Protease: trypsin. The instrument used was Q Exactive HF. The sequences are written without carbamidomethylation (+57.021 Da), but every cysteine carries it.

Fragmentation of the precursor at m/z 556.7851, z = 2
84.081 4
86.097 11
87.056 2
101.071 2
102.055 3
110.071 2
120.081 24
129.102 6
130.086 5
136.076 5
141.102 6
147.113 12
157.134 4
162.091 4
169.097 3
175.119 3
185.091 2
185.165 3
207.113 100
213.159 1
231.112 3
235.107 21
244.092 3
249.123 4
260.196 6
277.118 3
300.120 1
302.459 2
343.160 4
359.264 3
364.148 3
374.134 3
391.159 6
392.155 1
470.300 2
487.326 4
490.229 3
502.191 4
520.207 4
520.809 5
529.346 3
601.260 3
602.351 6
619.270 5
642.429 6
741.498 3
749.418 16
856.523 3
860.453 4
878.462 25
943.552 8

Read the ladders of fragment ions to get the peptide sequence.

The precursor is at m/z 556.7851, its charge is 2+, and its neutral mass is 1111.556 Da.

Series: y; read from: C-terminus; start: water plus a proton (19.018):
y1 147.113: +128.095 = K
y2 260.196: +113.083 = L/I
y3 359.264: +99.068 = V
y4 487.326: +128.062 = Q
y5 602.351: +115.025 = D
y6 749.418: +147.067 = F
y7 878.462: +129.044 = E
The whole peptide (MH+) lies 234.10 above the last y ion, matching a mass that would fit A + Y, or F + S, or H + P

Here is the b series, read from the N-terminus and starting from a proton (1.007):
b2 235.107: +234.100 = a mass that would fit A + Y, or F + S, or H + P
b3 364.148: +129.041 = E

That gives (234.100 Da)EFDQVLK; these steps do not settle the rest. Each L may be isoleucine.

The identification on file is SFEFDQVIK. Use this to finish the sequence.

234.100 Da is SF, whose residues add up to 234.100.
Its calculated mass is 1111.555 Da, and the precursor gives 1111.556.

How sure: 99%
Fragment annotation: 147.11 = y1; 260.20 = y2; 359.26 = y3; 487.33 = y4; 602.35 = y5; 749.42 = y6; 878.46 = y7; 235.11 = b2; 364.15 = b3; 129.10 = y1-H2O; 130.09 = y1-NH3; 470.30 = y4-NH3; 860.45 = y7-H2O; 207.11 = a2; 185.17 = internal VI-CO; 213.16 = internal VI; 244.09 = internal DQ; 249.12 = internal FE-CO; 277.12 = internal FE; 343.16 = internal DQV; 391.16 = internal FDQ; 490.23 = internal FDQV; 520.21 = internal EFDQ; 84.08 = K-NH3 immonium; 86.10 = L/I immonium; 101.07 = Q immonium; 102.06 = E immonium; 120.08 = F immonium
Looks chimeric with: APSDVIQILR/2 at m/z 556.33, with 169.10 = b2; 175.12 = y1; 529.35 = y4; 642.43 = y5; 741.50 = y6; 856.52 = y7; 943.55 = y8